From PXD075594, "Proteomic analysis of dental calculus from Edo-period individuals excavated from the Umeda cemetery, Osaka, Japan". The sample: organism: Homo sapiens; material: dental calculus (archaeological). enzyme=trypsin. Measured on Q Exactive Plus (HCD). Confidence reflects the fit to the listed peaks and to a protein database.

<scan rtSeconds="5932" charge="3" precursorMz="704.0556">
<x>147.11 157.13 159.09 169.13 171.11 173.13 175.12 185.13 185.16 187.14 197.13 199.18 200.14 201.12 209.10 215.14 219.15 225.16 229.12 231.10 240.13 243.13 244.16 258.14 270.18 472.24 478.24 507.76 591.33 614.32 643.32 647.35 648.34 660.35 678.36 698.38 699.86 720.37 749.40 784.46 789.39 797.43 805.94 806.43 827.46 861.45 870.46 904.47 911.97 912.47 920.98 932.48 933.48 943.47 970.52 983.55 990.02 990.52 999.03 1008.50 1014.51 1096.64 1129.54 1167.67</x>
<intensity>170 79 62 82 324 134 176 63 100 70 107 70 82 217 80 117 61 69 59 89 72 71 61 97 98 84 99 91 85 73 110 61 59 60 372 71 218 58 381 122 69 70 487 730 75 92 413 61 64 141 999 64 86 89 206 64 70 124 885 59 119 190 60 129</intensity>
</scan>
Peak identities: 175.12: y(1) +R, 478.24: y(4) +MAT, 591.33: y(5) +L, 678.36: y(6) +S, 943.47: y(8) +HQ, 472.24: y(8)(2+), 1014.51: y(9) +A, 507.76: y(9)(2+), 1129.54: y(10) +D, 643.32: y(11)(2+) +R, 699.86: y(12)(2+) +L, 749.40: y(13)(2+) +V, 805.94: y(14)(2+) +L, 870.46: y(15)(2+) +E, 920.98: y(16)(2+) +T, 614.32: y(16)(3+), 970.52: y(17)(2+) +V, 999.03: y(18)(2+) +G, 171.11: b(2) +IG, 270.18: b(3) +V, 1096.64: b(10), 1167.67: b(11) +A, 660.35: y(6)-H2O, 789.39: y(7)-NH3, 797.43: y(14)-NH3(2+), 861.45: y(15)-H2O(2+), 911.97: y(16)-H2O(2+), 912.47: y(16)-NH3(2+), 990.02: y(18)-H2O(2+), 990.52: y(18)-NH3(2+), 698.38: parent-NH3(3+), 173.13: int(VT-CO), 201.12: int(VT), 209.10: int(AH), 215.14: int(EL-CO), 231.10: int(TE), 240.13: int(GVT-H2O), 243.13: int(EL), 258.14: int(GVT)
Candidate sequences:
1) IGVTELVLRDAHQSLMATR, 0.99
Modified residues: none
Calculated monoisotopic mass: 2109.1365 Da
Error: +4.0 ppm
Cleavages seen: 15 of 18
Measured neutral mass: 2109.145 Da